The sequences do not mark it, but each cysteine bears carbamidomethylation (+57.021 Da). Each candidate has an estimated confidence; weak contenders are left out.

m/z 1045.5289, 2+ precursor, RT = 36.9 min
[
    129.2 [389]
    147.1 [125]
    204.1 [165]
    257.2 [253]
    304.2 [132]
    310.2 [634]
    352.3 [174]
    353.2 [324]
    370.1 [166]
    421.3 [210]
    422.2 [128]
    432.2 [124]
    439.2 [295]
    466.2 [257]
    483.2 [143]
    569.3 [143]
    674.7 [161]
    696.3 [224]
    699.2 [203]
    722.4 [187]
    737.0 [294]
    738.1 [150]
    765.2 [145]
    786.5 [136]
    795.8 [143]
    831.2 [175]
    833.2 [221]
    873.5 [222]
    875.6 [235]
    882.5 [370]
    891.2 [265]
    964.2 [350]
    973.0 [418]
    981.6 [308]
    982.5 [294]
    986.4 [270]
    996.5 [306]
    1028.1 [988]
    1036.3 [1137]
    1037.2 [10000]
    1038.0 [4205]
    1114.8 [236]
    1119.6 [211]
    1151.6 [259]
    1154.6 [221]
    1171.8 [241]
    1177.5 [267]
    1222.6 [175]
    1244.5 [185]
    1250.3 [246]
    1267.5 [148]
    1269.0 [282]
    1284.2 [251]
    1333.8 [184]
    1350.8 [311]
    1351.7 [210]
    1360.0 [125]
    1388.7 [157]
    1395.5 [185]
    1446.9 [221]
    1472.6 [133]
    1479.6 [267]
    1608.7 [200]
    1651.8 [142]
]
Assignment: QQLLQEQQLREQEEYK (very high, 99%)
Modifications: none
Error: -0.4 ppm
Intensity explained: 17%
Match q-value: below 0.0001
Order not fixed by the main ion series: L3-Q5, L9-E11, Q12-E13
Fragment assignments: precursor-18(2+) = 1036.3 | y2 = 310.2 | y1-18 = 129.2 | b3-17 = 353.2 | y10 = 1350.8 | b8 = 996.5 | y3 = 439.2 | y11 = 1479.6 | b4-17 = 466.2 | b2 = 257.2 | y5 = 696.3 | y10 M+1 = 1351.7 | y3-18 = 421.3 | y1 = 147.1

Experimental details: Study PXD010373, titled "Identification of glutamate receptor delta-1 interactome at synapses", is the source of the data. Sample origin: Mus musculus. Recorded for this sample: strain: Swiss; material: brain synaptic membrane fraction; time: postnatal day 15; extract: immunoprecipitation, on-bead tryptic digest. The peptides come from proteins digested with trypsin. Instrument and fragmentation method: Orbitrap Fusion Lumos, HCD. Fragment masses are of low resolution, good to about 0.5 m/z.